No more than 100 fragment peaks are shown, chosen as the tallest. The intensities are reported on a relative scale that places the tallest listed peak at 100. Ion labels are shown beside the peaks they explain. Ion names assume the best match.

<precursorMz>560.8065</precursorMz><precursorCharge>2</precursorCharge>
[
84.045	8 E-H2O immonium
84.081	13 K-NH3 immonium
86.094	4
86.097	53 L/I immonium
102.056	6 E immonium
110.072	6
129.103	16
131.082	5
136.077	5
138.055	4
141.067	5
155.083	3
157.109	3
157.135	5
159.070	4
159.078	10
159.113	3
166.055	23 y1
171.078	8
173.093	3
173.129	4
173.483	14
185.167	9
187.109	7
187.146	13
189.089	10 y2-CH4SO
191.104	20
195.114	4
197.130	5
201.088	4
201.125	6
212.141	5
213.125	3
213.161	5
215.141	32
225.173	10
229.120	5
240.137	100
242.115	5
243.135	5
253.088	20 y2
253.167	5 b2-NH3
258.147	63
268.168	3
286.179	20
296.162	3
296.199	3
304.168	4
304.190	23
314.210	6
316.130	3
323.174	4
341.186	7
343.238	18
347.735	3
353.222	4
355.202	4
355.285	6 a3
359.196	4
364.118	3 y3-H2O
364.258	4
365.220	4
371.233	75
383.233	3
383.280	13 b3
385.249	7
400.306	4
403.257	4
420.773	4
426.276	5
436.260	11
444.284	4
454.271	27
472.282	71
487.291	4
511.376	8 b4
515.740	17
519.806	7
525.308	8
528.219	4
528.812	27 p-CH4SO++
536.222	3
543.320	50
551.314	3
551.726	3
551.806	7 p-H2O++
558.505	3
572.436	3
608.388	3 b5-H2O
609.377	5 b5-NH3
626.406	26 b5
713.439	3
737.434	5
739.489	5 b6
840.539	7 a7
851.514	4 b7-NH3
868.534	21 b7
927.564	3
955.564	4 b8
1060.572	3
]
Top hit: RLIKDLESM[Oxidation]
Chance of being right: 99%
Monoisotopic mass: 1119.5958 Da
Intensity explained: 24%
Bonds covered: 6 of 8

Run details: Species sampled: Homo sapiens. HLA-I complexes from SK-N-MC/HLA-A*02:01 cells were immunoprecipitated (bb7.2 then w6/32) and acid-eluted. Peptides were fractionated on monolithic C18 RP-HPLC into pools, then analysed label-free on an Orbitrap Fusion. The sample: run type: fraction series; strain: SK-N-MC expressing HLA-A*02:01; material: cells; health: Ewing sarcoma; treatment: interferon gamma; dose: 100 IU/mL; time: 24 h; extract: HLA class I peptides (bb7.2 immunoprecipitation); fraction: 1. No digest: the peptides were measured without adding a protease. MS instrument: Orbitrap Fusion | fragmentation: HCD.